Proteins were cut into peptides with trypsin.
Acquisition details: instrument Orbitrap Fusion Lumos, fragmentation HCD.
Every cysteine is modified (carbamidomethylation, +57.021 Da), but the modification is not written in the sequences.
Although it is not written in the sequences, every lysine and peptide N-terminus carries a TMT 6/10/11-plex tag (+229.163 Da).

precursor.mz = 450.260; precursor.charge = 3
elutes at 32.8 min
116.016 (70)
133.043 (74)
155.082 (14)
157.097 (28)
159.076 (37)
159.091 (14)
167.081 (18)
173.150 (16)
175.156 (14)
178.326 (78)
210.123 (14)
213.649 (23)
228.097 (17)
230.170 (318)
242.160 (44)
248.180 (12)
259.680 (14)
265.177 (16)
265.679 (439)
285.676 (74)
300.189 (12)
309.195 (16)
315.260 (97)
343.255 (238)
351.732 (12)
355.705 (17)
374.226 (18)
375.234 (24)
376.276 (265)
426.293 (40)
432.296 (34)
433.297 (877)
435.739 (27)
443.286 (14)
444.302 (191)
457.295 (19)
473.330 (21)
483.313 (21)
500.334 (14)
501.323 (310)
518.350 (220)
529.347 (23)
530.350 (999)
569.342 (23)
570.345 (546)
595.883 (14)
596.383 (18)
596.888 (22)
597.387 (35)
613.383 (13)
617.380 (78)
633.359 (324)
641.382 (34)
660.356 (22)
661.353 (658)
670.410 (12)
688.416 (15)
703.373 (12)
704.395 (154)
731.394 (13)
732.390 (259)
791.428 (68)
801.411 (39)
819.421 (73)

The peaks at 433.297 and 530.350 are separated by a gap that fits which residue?
The gap amounts to 97.053; the matching residue is proline (P) at residue mass 97.053.

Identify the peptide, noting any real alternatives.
{"ITGCASPGK": "99%"}

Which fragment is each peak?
{"133.04": "C(cam) immonium", "155.08": "int. PG", "159.08": "int. TG", "230.17": "tag ion", "265.68": "y3++", "300.19": "y4-H2O++", "309.20": "y4++", "315.26": "a1", "343.26": "b1", "376.28": "y1", "426.29": "b2-H2O", "433.30": "y2", "444.30": "b2", "473.33": "a3", "483.31": "b3-H2O", "501.32": "b3", "530.35": "y3", "617.38": "y4", "633.36": "a4", "661.35": "b4", "670.41": "y5-H2O", "688.42": "y5", "704.40": "a5", "732.39": "b5", "791.43": "a6", "801.41": "b6-H2O", "819.42": "b6"}

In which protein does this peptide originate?
T-complex protein 1 subunit delta (CCT4, P50991), residues 376 to 384.